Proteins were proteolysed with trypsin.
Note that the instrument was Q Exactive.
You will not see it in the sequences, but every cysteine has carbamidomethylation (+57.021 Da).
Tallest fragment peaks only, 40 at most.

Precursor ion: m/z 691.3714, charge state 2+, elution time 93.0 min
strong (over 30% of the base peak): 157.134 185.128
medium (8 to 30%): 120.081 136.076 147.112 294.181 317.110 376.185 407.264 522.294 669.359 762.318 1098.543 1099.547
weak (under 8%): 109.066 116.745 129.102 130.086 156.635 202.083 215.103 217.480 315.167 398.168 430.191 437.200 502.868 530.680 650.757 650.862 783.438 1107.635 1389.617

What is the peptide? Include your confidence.
ALVDSNIFDLFK
Reliability: secure
Not ruled out: n/a

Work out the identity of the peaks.
147.112 y1 | 294.181 y2 | 407.264 y3 | 522.294 y4 | 669.359 y5 | 1098.543 y9 | 185.128 b2 | 129.102 y1-18 | 130.086 y1-17 | 157.134 a2 | 202.083 internal SN | 215.103 internal VD | 315.167 internal SNI | 317.110 internal DSN | 376.185 internal IFD | 430.191 internal DSNI | 120.081 imm F | 1099.547 y9+i

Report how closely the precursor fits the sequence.
Error in ppm: -0.5 (calculated m/z 691.3717).

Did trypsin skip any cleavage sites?
None.

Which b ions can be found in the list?
b2.

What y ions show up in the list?
y1, y2, y3, y4, y5 and y9.